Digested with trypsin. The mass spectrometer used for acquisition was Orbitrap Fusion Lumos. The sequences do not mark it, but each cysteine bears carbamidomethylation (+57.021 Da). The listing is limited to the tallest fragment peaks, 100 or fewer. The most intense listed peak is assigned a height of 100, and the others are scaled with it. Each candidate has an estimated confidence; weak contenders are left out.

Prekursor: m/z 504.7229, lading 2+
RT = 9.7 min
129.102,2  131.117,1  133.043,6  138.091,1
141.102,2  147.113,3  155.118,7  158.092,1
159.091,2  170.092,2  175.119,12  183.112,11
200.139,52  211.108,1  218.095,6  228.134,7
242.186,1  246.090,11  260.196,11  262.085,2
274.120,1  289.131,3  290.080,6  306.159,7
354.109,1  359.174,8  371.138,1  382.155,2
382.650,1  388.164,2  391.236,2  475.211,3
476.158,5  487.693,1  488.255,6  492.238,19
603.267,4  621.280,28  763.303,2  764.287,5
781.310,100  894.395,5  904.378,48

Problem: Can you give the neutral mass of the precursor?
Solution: Subtract 1.00728 from the m/z and multiply the result by 2: 1007.431 Da.

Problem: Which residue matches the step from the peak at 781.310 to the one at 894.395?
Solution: The residue matching the gap of 113.085 is leucine or isoleucine (L/I), residue mass 113.084.

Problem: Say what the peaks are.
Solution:
y1 +R	175.119
y2 +M	306.159
y3 +W	492.238
y4 +E	621.280
y5 +C	781.310
y6 +L	894.395
b2 +NL	228.134
b3 +C	388.164
y1-17	158.092
y2-17	289.131
y3-17	475.211
y4-18	603.267
y5-18	763.303
y5-17	764.287
y5-18^2+	382.155
b2-17	211.108
b3-17	371.138
a2	200.139
int. CE-28	262.085
int. LC	274.120
int. CE	290.080
int. CEW	476.158
imm C(cam)	133.043
imm W	159.091

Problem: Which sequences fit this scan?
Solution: NLCEWMR
Estimated confidence: 0.99
Competing matches: none

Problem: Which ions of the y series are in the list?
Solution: y1, y2, y3, y4, y5 and y6.

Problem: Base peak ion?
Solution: Ion y5 is the peak at m/z 781.310: the last 5 residues (CEWMR), charge 1+.

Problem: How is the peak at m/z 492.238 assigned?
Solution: Ion: y3. m/z: 492.238. Corresponds to the last 3 residues (WMR), charge 1+.